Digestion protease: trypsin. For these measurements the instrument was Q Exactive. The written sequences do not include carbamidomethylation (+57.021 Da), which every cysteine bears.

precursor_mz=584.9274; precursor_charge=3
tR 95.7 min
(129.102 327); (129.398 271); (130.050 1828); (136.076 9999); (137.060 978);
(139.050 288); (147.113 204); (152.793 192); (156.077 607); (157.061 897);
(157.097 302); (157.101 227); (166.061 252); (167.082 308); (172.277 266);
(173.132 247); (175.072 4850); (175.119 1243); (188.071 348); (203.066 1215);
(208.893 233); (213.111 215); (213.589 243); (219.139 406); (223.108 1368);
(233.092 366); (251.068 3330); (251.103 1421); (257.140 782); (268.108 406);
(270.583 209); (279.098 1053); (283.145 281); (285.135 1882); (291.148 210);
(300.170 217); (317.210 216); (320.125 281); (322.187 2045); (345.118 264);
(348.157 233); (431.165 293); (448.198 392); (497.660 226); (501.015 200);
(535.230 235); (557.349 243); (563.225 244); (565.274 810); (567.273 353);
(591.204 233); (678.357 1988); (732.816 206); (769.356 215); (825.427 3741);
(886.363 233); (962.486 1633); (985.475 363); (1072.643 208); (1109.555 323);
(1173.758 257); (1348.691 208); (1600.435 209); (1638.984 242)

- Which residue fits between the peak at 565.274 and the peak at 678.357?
  The difference is 113.083, which corresponds to leucine or isoleucine (L/I), residue mass 113.084.

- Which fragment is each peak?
  175.119 y(1) +R; 322.187 y(2) +F; 565.274 y(4) +NE; 678.357 y(5) +L; 825.427 y(6) +F; 962.486 y(7) +H; 1109.555 y(8) +F; 203.066 b(2) +DS; 175.072 a(2); 223.108 int. SY-CO; 233.092 int. SY-H2O; 251.103 int. SY; 257.140 int. FH-CO; 279.098 int. YD; 285.135 int. FH; 448.198 int. YFH; 563.225 int. DYFH; 136.076 imm Y

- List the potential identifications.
  DSYDYFHFLNEFR
How sure: very high
Also possible: none found

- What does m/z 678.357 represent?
  The ion y(5) accounts for m/z 678.357: the last 5 residues (LNEFR), charge 1+.